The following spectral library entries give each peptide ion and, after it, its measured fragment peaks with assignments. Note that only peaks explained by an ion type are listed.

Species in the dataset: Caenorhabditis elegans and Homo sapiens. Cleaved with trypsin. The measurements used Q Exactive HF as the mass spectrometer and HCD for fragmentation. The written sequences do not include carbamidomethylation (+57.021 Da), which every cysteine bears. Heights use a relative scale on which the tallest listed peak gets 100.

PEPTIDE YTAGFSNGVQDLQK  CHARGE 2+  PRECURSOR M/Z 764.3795
136.076 (100) <Imm-Y>
120.081 (63) <Imm-F>
247.108 (59) <b2-H2O>
237.123 (59) <a2>
147.113 (58) <y1>
129.102 (52) <y1-H2O>
988.507 (46) <y9>
130.087 (32) <y1-NH3>
265.118 (29) <b2>
631.343 (26) <y5>
787.437 (23) <y7>
1263.642 (22) <y12>
901.476 (21) <y8>
1192.597 (20) <y11>
258.144 (20) <y2-NH3>
318.145 (19) <b3-H2O>
275.172 (19) <y2>
503.285 (19) <y4>
388.255 (15) <y3>
173.092 (15) <internal-TA>
230.113 (14) <internal-TAG>
257.160 (12) <y2-H2O>
145.097 (11) <internal-TA-CO>
614.310 (10) <y5-NH3>
129.066 (10) <internal-AG>
177.102 (10) <internal-GF-CO>
730.411 (9) <y6>
357.175 (9) <internal-QDL>
244.092 (9) <internal-QD>
242.151 (8) <internal-LQ>
205.096 (8) <internal-GF>
292.128 (8) <internal-GFS>
393.177 (8) <b4>
Confidence: 0.99

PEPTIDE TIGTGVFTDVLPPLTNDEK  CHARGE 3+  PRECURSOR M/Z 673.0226
913.464 (100) <y8>
457.235 (60) <y8++>
187.144 (50) <a2>
816.411 (50) <y7>
638.314 (29) <internal-PPLTND>
606.273 (18) <y5>
276.156 (17) <y2>
258.145 (16) <y2-H2O>
892.443 (15) <b9>
511.290 (15) <b6-H2O>
215.139 (14) <b2>
408.708 (13) <y7++>
541.260 (11) <internal-PLTND>
719.361 (10) <y6>
364.148 (9) <internal-FTD>
874.431 (8) <b9-H2O>
147.113 (8) <y1>
529.298 (8) <b6>
973.500 (8) <b10-H2O>
183.150 (8) <internal-LP-CO>
895.451 (8) <y8-H2O>
896.441 (8) <y8-NH3>
211.145 (7) <internal-LP>
658.350 (7) <b7-H2O>
315.168 (6) <internal-GTGV>
346.141 (6) <internal-FTD-H2O>
505.221 (6) <y4>
1026.539 (6) <y9>
308.196 (5) <internal-LPP>
463.219 (4) <internal-VFTD>
Confidence: 0.99